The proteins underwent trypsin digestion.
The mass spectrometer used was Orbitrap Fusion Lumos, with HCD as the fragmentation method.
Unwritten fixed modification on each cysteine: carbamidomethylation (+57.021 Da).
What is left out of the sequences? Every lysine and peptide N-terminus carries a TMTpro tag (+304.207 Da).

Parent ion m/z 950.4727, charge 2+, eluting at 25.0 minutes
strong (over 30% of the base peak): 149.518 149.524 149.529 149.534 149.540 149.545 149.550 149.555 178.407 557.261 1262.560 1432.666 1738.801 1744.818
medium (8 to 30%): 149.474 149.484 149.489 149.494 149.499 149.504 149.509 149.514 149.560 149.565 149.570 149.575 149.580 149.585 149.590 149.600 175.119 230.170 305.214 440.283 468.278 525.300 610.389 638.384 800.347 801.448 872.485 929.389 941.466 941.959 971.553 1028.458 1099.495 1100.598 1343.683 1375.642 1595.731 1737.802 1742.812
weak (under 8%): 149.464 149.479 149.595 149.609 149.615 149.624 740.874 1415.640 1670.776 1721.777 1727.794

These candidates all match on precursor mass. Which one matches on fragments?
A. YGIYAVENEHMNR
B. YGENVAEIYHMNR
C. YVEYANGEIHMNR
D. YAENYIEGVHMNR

Select A (YGIYAVENEHMNR).

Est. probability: 0.99
Fragment matches:
ion	m/z
y1 +R	175.119
y4 +HMN	557.261
y6 +NE	800.347
y7 +E	929.389
y8 +V	1028.458
y9 +A	1099.495
y10 +Y	1262.560
y11 +I	1375.642
y12 +G	1432.666
b1 +Y	468.278
b2 +G	525.300
b3 +I	638.384
b4 +Y	801.448
b5 +A	872.485
b6 +V	971.553
b7 +E	1100.598
b9 +NE	1343.683
b10²⁺ +H	740.874
y12-NH3	1415.640
a1	440.283
a3	610.389
p-H2O²⁺	941.466
p-NH3²⁺	941.959
intact tag	305.214